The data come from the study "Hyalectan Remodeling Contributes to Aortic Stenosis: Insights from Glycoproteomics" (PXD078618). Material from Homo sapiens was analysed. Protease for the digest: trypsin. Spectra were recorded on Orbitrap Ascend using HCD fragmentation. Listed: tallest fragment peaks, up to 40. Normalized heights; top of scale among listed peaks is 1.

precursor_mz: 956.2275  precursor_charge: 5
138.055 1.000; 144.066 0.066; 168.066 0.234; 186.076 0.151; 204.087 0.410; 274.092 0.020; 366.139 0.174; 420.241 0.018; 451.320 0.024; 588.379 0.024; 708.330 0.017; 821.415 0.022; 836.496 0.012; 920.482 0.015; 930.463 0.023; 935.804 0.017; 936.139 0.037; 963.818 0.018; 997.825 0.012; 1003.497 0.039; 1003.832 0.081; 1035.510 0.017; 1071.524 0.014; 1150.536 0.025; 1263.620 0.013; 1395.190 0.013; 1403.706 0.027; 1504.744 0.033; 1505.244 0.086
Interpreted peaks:
| m/z | ion |
|---|---|
| 451.320 | y1 |
| 588.379 | y2 |
| 836.496 | y4 |
| 420.241 | b1 |
| 708.330 | b3 |
| 821.415 | b4 |
| 920.482 | b5 |
| 1035.510 | b6 |
| 1150.536 | b7 |
| 1263.620 | b8 |
| 138.055 | oxonium HexNAc fragment |
| 144.066 | oxonium HexNAc fragment |
| 168.066 | oxonium HexNAc-2H2O |
| 186.076 | oxonium HexNAc-H2O |
| 204.087 | oxonium HexNAc |
| 366.139 | oxonium HexHexNAc |
| 935.804 | Y0+++ |
| 1003.497 | Y1+++ |
| 1504.744 | Y1++ |
| 936.139 | Y0+++ isotope |
| 1003.832 | Y1+++ isotope |
| 1505.244 | Y1++ isotope |
Ranked matches: {"[TMTpro]-DQC[Carbamidomethyl]IVDDITYNVNDTFHK[TMTpro] carrying about 1972 Da of N-glycan of unsettled composition": "probable"}